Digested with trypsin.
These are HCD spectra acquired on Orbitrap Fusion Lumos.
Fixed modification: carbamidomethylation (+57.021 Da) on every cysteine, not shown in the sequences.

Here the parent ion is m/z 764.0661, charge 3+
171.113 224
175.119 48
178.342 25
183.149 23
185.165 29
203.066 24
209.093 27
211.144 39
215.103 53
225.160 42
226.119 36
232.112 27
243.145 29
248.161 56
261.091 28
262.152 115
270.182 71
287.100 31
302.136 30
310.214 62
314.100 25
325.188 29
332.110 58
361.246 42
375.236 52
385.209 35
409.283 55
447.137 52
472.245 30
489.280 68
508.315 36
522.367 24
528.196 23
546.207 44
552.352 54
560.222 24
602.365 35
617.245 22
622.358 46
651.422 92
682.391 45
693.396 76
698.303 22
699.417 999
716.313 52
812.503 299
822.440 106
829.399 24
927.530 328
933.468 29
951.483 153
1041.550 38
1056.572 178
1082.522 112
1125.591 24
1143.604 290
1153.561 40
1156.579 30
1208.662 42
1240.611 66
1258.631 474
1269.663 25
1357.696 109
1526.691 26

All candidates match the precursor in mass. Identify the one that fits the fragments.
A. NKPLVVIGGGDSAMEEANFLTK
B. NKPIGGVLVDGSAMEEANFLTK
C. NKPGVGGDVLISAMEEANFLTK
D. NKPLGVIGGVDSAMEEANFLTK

Answer: A (NKPLVVIGGGDSAMEEANFLTK).

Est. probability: 99%
Peak labels: 226.119 [b2-NH3], 243.145 [b2], 248.161 [y2], 361.246 [y3], 508.315 [y4], 552.352 [b5], 622.358 [y5], 651.422 [b6], 693.396 [y6], 822.440 [y7], 933.468 [y8-H2O], 951.483 [y8], 1082.522 [y9], 1153.561 [y10], 1208.662 [b13], 1526.691 [y15]
Likely interfering peptide: GIVDSEDLPLNISR/2 at m/z 764.40, with 171.113 [b2], 175.119 [y1], 262.152 [y2], 270.182 [b3], 375.236 [y3], 385.209 [b4], 472.245 [b5], 489.280 [y4], 602.365 [y5], 699.417 [y6], 716.313 [b7], 812.503 [y7], 829.399 [b8], 927.530 [y8], 1056.572 [y9], 1143.604 [y10], 1258.631 [y11], 1357.696 [y12]